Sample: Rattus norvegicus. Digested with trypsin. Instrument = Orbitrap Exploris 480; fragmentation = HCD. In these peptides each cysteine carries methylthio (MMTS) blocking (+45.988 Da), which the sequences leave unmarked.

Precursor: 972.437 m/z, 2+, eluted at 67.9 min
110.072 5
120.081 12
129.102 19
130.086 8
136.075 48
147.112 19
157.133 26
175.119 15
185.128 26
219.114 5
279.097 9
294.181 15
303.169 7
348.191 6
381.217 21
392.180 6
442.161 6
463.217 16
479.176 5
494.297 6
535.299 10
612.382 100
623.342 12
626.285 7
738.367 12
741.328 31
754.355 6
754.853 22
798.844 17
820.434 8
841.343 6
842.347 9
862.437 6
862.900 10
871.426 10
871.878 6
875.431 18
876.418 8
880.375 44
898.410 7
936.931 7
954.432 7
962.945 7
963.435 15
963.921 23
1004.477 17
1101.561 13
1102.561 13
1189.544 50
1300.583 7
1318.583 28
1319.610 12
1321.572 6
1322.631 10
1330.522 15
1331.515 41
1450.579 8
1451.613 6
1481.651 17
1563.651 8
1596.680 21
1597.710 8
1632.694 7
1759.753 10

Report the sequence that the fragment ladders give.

Charge 2+ and m/z 972.437 put the neutral mass of the precursor at 1942.859 Da.

y-ion ladder, read starting at the C-terminus, from H2O plus a proton (19.018):
y1 147.112: +128.094 = K
y2 294.181: +147.069 = F
y3 381.217: +87.036 = S
y4 494.297: +113.080 = L/I
y5 623.342: +129.045 = E
y6 738.367: +115.025 = D
y7 875.431: +137.064 = H
y8 1004.477: +129.046 = E
y10 1189.544: +185.067 = a gap that fits A + N, or G + Q (order open)
y11 1318.583: +129.039 = E
y12 1481.651: +163.068 = Y
y13 1596.680: +115.029 = D
y14 1759.753: +163.073 = Y
Mass difference, last y ion to MH+: 184.11 = a gap that fits A + L/I (order open)

b ladder (N-terminus first), start = proton (1.007):
b2 185.128: +184.121 = a gap that fits A + L/I (order open)
b3 348.191: +163.063 = Y
b4 463.217: +115.026 = D
b5 626.285: +163.068 = Y
b ion 1450.579: +824.294 = a gap that this step does not resolve
b ion 1563.651: +113.072 = L/I
From the final b ion to the full peptide (MH+, water subtracted): 362.21 = a gap that this step does not resolve

Reading, N- to C-terminus: <184.121>YDYE<185.067>EHDELSFK (unresolved stretches are given as masses). Each L may be isoleucine.

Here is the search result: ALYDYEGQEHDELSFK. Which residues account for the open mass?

Gap 184.121 -> AL (184.121)
Gap 185.067 -> GQ (185.080)
The peptide's calculated mass is 1942.858 Da.

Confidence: 99%
Fragment assignments: 147.112: y1, 294.181: y2, 381.217: y3, 494.297: y4, 623.342: y5, 738.367: y6, 875.431: y7, 1004.477: y8, 1189.544: y10, 1318.583: y11, 1481.651: y12, 741.328: y12²⁺, 1596.680: y13, 798.844: y13²⁺, 1759.753: y14, 880.375: y14²⁺, 936.931: y15²⁺, 185.128: b2, 348.191: b3, 463.217: b4, 626.285: b5, 1450.579: b12, 1563.651: b13, 129.102: y1-H2O, 130.086: y1-NH3, 1300.583: y11-H2O, 871.878: y14-NH3²⁺, 1632.694: b14-H2O, 157.133: a2, 963.435: prec-H2O²⁺, 963.921: prec-NH3²⁺, 279.097: int YD, 392.180: int LYD, 442.161: int YDY, 110.072: imm(H), 120.081: imm(F), 136.075: imm(Y)